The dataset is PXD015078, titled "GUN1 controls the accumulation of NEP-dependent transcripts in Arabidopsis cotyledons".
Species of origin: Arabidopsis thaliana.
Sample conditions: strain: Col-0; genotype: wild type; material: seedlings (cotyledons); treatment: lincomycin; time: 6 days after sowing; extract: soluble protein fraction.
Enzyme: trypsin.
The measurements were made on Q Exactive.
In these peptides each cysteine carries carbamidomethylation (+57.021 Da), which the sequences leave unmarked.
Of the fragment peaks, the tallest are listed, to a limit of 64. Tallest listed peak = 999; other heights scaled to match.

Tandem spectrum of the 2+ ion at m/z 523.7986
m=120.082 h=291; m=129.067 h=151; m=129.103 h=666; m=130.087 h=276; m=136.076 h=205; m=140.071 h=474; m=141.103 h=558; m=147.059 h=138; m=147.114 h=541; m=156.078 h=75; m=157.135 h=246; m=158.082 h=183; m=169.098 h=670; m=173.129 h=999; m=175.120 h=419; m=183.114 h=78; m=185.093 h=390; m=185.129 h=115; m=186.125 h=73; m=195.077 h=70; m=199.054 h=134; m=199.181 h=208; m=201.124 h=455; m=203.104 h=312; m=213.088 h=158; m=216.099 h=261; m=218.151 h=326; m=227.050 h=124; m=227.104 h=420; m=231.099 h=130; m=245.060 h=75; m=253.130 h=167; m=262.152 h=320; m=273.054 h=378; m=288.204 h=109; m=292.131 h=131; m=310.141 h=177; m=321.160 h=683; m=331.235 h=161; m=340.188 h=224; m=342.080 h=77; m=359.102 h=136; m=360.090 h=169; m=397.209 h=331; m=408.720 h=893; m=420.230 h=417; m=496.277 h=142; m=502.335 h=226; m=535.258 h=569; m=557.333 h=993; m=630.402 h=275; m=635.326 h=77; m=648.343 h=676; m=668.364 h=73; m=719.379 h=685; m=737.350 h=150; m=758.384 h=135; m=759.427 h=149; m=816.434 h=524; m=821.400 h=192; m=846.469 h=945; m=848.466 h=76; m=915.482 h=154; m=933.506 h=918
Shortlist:
  ISSEQTLIR, near certain, 99%
PTMs: none; Precursor mass error: +5.6 ppm; Intensity explained: 23%; Bonds covered: 7 of 8; Measured neutral mass: 1045.583 Da; Order not shown by the fragments: T6-L7
Annotated peaks: 173.129 (a2), 846.469 (y7), 933.506 (y8), 201.124 (b2), 175.120 (y1), 630.402 (y5), 502.335 (y4), 915.482 (y8-H2O), 759.427 (y6), 288.204 (y2), 183.114 (b2-H2O)